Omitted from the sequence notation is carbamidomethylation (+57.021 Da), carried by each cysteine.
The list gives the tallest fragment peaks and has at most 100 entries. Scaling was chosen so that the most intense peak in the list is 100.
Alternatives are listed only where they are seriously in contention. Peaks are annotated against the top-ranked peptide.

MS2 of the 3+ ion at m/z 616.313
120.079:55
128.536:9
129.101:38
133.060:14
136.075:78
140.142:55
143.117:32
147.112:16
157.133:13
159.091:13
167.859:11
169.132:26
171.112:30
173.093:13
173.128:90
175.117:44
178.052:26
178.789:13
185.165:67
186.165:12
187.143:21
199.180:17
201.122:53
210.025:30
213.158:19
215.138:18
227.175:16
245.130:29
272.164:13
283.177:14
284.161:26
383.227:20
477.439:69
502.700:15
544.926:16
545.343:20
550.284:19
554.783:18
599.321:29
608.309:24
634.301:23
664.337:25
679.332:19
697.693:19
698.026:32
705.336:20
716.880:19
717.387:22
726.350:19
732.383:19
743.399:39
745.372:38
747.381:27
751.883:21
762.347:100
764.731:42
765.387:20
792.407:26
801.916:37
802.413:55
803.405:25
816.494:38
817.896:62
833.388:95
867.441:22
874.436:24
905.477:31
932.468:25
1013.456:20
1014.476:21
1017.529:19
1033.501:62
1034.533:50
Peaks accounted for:
  175.117 y1
  185.165 a2
  213.158 b2
  550.284 y4
  679.332 y5
  792.407 y6
  817.896 y14²⁺
  874.436 y15²⁺
  905.477 y7
  1017.529 y8-NH3
  1034.533 y8
Peptide call: VLGDEADIEIIETHHR (confident)
Chemical formula: C79H127N23O28
Theoretical neutral mass: 1845.9221 Da
Explained intensity: 17%
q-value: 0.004

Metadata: Proteins were cut into peptides with trypsin. Peptides were fragmented with HCD and the spectra were recorded on LTQ Orbitrap Elite.